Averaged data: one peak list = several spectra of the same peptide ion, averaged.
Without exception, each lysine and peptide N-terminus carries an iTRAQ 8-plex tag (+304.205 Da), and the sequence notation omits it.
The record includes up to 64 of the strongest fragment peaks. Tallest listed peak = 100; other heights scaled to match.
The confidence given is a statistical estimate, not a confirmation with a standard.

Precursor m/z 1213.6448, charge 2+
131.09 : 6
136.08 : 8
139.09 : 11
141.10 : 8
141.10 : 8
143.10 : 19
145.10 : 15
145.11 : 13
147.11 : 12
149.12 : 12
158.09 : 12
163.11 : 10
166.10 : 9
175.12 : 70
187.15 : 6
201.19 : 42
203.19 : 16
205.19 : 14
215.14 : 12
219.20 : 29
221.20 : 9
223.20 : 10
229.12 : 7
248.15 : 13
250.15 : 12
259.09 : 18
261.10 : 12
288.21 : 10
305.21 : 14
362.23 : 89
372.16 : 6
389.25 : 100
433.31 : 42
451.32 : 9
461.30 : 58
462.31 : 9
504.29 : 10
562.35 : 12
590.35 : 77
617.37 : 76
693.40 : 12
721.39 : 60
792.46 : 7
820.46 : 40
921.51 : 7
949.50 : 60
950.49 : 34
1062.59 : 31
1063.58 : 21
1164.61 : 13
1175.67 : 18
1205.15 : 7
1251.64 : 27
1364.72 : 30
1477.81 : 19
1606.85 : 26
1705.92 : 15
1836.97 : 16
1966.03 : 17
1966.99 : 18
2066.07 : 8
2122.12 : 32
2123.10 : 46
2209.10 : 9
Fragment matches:
- y1-17, 158.09
- y1, 175.12
- TL-28 internal, 187.15
- TL internal, 215.14
- VE internal, 229.12
- y2, 288.21
- intact tag, 305.21
- b1, 362.23
- y3, 389.25
- a2, 433.31
- b2, 461.30
- b2 iso1, 462.31
- y4, 504.29
- a3, 562.35
- b3, 590.35
- y5, 617.37
- a4, 693.40
- b4, 721.39
- a5, 792.46
- b5, 820.46
- a6, 921.51
- b6, 949.50
- b6 iso1, 950.49
- b7, 1062.59
- b7 iso1, 1063.58
- y10, 1164.61
- b8, 1175.67
- precursor-17(2+), 1205.15
- y11, 1251.64
- y12, 1364.72
- y13, 1477.81
- y14, 1606.85
- y15, 1705.92
- y16, 1836.97
- y17, 1966.03
Candidate peptides:
#1 GVEMVEILSTLSMDIDTLR	near certain
Calculated mass: 2425.2751 Da | Explained intensity: 71% | Source protein: GTP pyrophosphokinase (relA, P0AG20) | Protein positions: 59-77 | Order taken from the database: T10-D14

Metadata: Sample: Escherichia coli. The peptide ions were fragmented by HCD.